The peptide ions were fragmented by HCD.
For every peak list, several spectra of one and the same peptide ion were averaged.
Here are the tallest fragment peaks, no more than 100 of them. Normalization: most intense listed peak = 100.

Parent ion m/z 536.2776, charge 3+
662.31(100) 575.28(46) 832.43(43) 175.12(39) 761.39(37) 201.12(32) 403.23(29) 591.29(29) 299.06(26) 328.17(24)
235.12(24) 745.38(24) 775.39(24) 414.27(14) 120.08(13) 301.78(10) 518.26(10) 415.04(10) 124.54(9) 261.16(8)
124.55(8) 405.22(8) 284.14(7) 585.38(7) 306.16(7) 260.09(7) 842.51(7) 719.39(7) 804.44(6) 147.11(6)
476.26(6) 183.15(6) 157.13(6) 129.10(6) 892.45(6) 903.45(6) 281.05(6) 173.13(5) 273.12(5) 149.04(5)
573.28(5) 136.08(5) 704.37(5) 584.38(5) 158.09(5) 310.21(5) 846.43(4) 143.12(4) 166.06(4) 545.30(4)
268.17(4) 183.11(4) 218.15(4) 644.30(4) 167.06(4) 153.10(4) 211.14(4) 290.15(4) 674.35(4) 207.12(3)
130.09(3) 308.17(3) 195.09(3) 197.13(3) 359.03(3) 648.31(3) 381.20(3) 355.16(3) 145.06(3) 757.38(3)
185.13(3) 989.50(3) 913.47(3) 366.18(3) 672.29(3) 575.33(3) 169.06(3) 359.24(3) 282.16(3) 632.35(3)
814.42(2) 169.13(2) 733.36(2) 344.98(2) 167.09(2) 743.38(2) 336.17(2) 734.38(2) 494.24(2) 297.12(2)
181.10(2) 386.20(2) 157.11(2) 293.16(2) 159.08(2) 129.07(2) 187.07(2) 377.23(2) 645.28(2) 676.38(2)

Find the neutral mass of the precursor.
Taking the proton mass 1.00728 off the m/z and then multiplying by 3 gives 1605.811 Da.

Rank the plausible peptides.
PHAVADLGALSGDLDR
Estimated confidence: confident, 99%

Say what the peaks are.
662.31: y6, 575.28: y5, 832.43: b9, 175.12: y1, 761.39: b8, 201.12: internal-LS, 403.23: y3, 591.29: b6, 235.12: b2, 775.39: y7, 518.26: y4, 405.22: b4, 306.16: b3, 260.09: internal-SGD, 804.44: a9, 476.26: b5, 157.13: internal-AL-28, 903.45: y9, 173.13: internal-LS-28, 273.12: y2-17, 573.28: b6-18, 704.37: b7, 158.09: y1-17, 846.43: y8, 183.11: internal-LS-18, 644.30: y6-18, 290.15: y2, 207.12: a2, 308.17: internal-HAV, 381.20: b8(2+), 145.06: internal-SG, 757.38: y7-18, 185.13: internal-AL, 814.42: b9-18, 743.38: b8-18, 386.20: y3-17, 157.11: y1-18, 159.08: internal-AD-28, 129.07: internal-GA, 187.07: internal-AD, 377.23: a4, 645.28: y6-17, 676.38: a7